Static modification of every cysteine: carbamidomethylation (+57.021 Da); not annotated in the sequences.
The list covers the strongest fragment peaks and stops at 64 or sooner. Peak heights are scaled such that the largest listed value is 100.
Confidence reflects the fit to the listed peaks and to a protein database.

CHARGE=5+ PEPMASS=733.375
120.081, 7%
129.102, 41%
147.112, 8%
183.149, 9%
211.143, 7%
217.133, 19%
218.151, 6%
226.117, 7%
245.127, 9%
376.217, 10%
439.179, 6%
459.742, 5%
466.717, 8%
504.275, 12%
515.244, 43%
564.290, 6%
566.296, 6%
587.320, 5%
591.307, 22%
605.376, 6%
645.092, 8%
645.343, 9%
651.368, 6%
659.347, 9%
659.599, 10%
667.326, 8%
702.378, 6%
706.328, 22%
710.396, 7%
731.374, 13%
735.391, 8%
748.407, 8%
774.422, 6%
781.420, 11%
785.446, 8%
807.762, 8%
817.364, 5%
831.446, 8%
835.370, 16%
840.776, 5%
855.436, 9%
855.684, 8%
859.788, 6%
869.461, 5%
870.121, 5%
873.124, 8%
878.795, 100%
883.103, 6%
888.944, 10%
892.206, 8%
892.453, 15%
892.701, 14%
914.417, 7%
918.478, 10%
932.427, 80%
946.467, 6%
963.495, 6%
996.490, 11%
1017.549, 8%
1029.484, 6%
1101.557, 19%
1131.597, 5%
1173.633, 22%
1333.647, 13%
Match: PFYRPLGSVNSDKPLTNPRPPSVGGPPEDSGASAAK
How sure: 0.99
Monoisotopic mass: 3661.8489 Da; Source protein: PALM2-AKAP2 fusion protein (PALM2AKAP2, Q9Y2D5); Location: 585-620; Taxon: Homo sapiens; Observed mass: 3661.839 Da; Stretches of unproven order: P1-F2, Y3-R4, P5-L6, S11-D12, P14-L15, T16-N17, P18-S22, G31-A32, S33-A34
Fragment matches: b25 3+ at 878.795, y10 at 932.427, y11 2+ at 515.244, y1-H2O at 129.102, y7 at 591.307, y8 at 706.328, y23 2+ at 1101.557, a2 at 217.133, y9 at 835.370, b12 at 1333.647, b13 2+ at 731.374, y6 at 504.275, y21 2+ at 996.490, y19 2+ at 888.944, y4 at 376.217, b8 at 918.478, b2 at 245.127, int. PL-CO at 183.149, b22 3+ at 807.762, b12 2+ at 667.326, y10 2+ at 466.717, b7 at 831.446, y1 at 147.112, b9 at 1017.549, imm. F at 120.081, y10-H2O at 914.417, int. PL at 211.143, y2 at 218.151, b6 at 774.422, b10 2+ at 566.296, b4 at 564.290, int. PPED at 439.179, b24 3+ at 859.788, y11 at 1029.484, b8 2+ at 459.742, b10 at 1131.597, b23 3+ at 840.776, y9-H2O at 817.364

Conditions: The sample derives from Homo sapiens. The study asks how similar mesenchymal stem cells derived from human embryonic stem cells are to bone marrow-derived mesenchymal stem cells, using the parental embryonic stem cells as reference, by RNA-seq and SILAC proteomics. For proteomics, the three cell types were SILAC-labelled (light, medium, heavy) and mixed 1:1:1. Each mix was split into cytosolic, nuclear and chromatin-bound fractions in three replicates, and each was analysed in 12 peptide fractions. Sample conditions: material: cultured cells; method: SILAC triplex (light, medium, heavy), Q Exactive HCD DDA; mixed cell types: embryonic stem cells, embryonic stem cell-derived MSC, bone marrow-derived MSC; extract: nuclear protein fraction; fraction: 12. Proteins were cut into peptides with trypsin. Fragmentation technique: HCD.